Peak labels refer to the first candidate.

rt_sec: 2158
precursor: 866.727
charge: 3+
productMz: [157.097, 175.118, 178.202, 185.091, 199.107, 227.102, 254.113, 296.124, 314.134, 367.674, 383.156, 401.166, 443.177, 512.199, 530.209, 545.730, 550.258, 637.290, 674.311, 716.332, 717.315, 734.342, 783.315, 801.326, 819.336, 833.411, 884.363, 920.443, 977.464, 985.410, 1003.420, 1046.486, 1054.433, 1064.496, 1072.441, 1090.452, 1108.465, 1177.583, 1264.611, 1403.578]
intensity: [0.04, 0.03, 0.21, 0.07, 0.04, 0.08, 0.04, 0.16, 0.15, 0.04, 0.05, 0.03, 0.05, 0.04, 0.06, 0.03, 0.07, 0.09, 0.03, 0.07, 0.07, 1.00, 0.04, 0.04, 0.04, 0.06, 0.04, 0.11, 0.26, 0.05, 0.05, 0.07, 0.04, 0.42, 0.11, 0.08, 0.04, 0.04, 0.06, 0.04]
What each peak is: y_1 (175.118), y_6 (550.258), y_7 (637.290), y_8 (734.342), y_8 2+ (367.674), y_9 (833.411), y_10 (920.443), y_11 (977.464), y_12 (1064.496), y_13 (1177.583), y_14 (1264.611), b_2 (185.091), b_4 (401.166), b_5 (530.209), b_8 (819.336), b_11 (1108.465), y_8-H2O (716.332), y_8-NH3 (717.315), y_12-H2O (1046.486), b_3-H2O (254.113), b_4-H2O (383.156), b_5-H2O (512.199), b_8-H2O (801.326), b_10-H2O (1003.420), b_11-H2O (1090.452), b_14-H2O (1403.578), a_2 (157.097), int. PE-CO (199.107), int. PE (227.102), int. PSE-H2O (296.124), int. PSE (314.134), int. PSEE (443.177)
Matches:
1. SPSEESTTTTSPESISGSVPSSGSSGR (confidence 99%)
Chemical formula: C102H168N30O49
Bonds covered: 15 of 26
Taxon: Mus musculus

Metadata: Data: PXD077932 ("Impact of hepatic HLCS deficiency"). Organism(s): Mus musculus. Experimental condition: run type: fraction series; material: liver; genotype: Hlcs floxed; time: 24 h fasted; tmt mix: eGFP-injected control and iCre-injected Hlcs liver knockout; fraction: 23. The protease here was trypsin. Instrument and fragmentation method: Orbitrap Fusion Lumos, HCD.